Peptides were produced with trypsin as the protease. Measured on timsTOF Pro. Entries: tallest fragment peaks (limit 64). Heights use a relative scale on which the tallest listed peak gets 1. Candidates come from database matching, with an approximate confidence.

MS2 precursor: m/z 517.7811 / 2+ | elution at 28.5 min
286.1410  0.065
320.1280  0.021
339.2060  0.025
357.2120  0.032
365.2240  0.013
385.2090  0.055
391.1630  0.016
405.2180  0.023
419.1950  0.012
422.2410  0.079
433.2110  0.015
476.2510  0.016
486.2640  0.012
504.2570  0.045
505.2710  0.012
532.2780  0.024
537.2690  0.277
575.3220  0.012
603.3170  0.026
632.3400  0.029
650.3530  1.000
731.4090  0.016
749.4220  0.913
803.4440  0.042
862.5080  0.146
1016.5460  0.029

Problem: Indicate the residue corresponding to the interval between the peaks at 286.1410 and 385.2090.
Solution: Here the gap is 99.0680, a match for valine (V) with its residue mass of 99.0684.

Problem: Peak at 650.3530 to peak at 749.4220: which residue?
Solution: Gap 99.0690: valine (V), residue mass 99.0684.

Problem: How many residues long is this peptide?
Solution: 10 residues in total.

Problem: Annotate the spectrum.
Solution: {"y3 +FAK": 365.2240, "y4 +G": 422.2410, "y5 +D": 537.2690, "y6 +L": 650.3530, "y7 +V": 749.4220, "y8 +I": 862.5080, "b3 +GDI": 286.1410, "b4 +V": 385.2090, "y4-NH3": 405.2180, "y6-H2O": 632.3400, "y7-H2O": 731.4090, "a4": 357.2120, "int(DGF)": 320.1280, "int(DGFA)": 391.1630, "int(LDGF)": 433.2110}

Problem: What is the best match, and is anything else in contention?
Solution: GDIVLDGFAK
ID confidence: 99%

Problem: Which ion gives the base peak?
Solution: mz=650.3530; ion=y6; description=the last 6 residues (LDGFAK), charge 1+

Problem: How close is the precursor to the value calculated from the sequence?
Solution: By calculation the m/z is 517.7795, which means an error of +3.1 ppm.

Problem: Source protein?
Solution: Uncharacterized protein (AM587_10007889, A0A0W8DAS2), residues 49 to 58 (other genes whose proteins hold it: 1).

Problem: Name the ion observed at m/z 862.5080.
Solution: That peak, m/z 862.5080, is y8: the last 8 residues (IVLDGFAK), charge 1+.